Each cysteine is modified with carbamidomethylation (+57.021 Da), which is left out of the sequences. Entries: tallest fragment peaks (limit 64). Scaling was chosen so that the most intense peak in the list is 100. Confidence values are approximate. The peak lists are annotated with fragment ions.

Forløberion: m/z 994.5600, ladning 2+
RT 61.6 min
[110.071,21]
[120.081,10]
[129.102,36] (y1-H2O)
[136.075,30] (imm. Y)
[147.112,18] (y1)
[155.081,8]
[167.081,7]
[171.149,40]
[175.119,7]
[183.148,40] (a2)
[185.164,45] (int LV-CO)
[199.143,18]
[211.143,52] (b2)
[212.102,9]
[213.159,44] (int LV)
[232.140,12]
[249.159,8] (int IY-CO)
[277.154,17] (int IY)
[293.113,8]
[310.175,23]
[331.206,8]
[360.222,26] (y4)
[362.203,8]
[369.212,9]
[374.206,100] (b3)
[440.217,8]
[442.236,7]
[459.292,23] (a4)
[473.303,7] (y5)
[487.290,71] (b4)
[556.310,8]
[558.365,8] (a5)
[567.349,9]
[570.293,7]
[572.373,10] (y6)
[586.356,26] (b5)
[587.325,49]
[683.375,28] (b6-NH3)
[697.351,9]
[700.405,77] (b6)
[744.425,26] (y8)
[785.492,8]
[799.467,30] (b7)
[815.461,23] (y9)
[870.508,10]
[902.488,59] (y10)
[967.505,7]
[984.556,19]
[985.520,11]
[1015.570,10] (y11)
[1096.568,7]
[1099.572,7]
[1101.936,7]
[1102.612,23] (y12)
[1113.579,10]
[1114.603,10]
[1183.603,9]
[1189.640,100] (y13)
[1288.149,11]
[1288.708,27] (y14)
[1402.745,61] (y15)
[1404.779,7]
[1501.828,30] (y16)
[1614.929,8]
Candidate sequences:
1. PIYLVNVSSISAGDVIAAAK, 0.99
Modifications: none; Precursor mass error: +3.2 ppm; Explained intensity: 72%; Bonds covered: 15 of 19; Order not fixed by the main ion series: P1-I2, G13-D14

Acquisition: Species: Homo sapiens. Tandem mass spectra were obtained by HCD.